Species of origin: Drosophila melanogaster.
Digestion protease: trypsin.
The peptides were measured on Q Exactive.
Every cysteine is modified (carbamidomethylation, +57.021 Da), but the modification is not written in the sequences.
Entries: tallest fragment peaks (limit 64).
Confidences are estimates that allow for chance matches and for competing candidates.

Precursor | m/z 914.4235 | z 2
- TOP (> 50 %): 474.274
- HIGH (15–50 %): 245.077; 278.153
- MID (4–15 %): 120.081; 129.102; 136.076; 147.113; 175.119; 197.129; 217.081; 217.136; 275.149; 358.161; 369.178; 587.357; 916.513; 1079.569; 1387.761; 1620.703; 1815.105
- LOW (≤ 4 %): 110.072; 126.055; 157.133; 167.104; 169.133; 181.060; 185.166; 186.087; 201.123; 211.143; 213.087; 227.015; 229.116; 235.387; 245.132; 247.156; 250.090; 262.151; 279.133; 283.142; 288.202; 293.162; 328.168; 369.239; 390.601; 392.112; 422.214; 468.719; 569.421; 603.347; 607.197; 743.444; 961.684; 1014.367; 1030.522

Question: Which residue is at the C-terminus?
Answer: K (lysine).

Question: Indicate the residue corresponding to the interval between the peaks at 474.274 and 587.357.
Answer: Delta = 113.083; match: leucine or isoleucine (L/I) (residue mass 113.084).

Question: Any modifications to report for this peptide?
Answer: Yes, it bears oxidation on M6.

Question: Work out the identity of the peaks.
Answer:
- y_1+ +K, 147.113
- y_2+ +M, 278.153
- y_4+ +PV, 474.274
- y_5+ +I, 587.357
- y_8+ +SEL, 916.513
- y_9+ +Y, 1079.569
- b_2+ +DE, 245.077
- b_3+ +L, 358.161
- y_1-H2O+, 129.102
- a_2+, 217.081
- PV-CO internal, 169.133
- PV internal, 197.129
- LD-CO internal, 201.123
- IP internal, 211.143
- LD internal, 229.116
- PVM internal, 328.168
- DEM[+15.9949] internal, 392.112
- immonium Y, 136.076

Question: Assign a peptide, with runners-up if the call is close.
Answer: DELDEM[+15.9949]YSELIPVMK (99%)